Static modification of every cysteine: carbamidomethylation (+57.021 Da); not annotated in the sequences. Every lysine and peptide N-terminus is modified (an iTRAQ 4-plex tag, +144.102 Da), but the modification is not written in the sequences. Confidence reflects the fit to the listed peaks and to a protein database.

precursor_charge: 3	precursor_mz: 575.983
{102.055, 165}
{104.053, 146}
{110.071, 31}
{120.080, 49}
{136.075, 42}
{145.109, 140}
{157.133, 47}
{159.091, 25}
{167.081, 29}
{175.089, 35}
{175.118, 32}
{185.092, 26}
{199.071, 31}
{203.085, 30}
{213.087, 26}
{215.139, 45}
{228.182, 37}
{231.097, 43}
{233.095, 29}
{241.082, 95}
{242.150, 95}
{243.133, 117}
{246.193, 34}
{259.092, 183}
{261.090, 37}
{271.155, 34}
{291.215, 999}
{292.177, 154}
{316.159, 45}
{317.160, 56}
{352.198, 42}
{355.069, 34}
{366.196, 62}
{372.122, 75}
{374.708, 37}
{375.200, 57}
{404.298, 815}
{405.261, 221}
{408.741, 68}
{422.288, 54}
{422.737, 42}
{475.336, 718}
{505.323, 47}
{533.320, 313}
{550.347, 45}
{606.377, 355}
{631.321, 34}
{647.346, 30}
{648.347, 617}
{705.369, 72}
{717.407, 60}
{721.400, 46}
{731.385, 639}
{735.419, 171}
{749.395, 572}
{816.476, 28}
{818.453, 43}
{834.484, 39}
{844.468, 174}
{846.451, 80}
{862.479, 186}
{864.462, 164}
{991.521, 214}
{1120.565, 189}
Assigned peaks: E immonium (102.06), M immonium (104.05), F immonium (120.08), whole tag (145.11), internal MA-28 (175.09), internal MA (203.09), internal TI (215.14), internal EE-28 (231.10), internal EM-28 (233.10), internal EE-18 (241.08), internal LQ (242.15), internal IE (243.13), internal EE (259.09), internal EM (261.09), y1 (291.22), b1 (292.18), y2 (404.30), b2 (405.26), y3 (475.34), a3 (505.32), b3 (533.32), y4 (606.38), b4-17 (631.32), b4 (648.35), y5-18 (717.41), a5 (721.40), b5-18 (731.39), y5 (735.42), b5 (749.40), a6 (834.48), b6-18 (844.47), y6-18 (846.45), b6 (862.48), y6 (864.46), b7 (991.52), b8 (1120.57)
Top candidate: FLQDTIEEMALK - very high
Modified residues: only the fixed ones
Chemical formula: C72[13C]6H128N16[15N]2O23S
Intensity explained: 87%
Bond coverage: 11 of 11
Protein match: Mitochondrial proton/calcium exchanger protein (Letm1, Q9Z2I0)
Location: 262-273
Measured neutral mass: 1724.927 Da
Stretches of unproven order: none

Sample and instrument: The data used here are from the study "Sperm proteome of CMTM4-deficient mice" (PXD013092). The sample was prepared from Mus musculus. The sample: material: sperm; itraq mix: Cmtm4 knockout and wild type. Proteins were proteolysed with trypsin. Spectrometer: Q Exactive.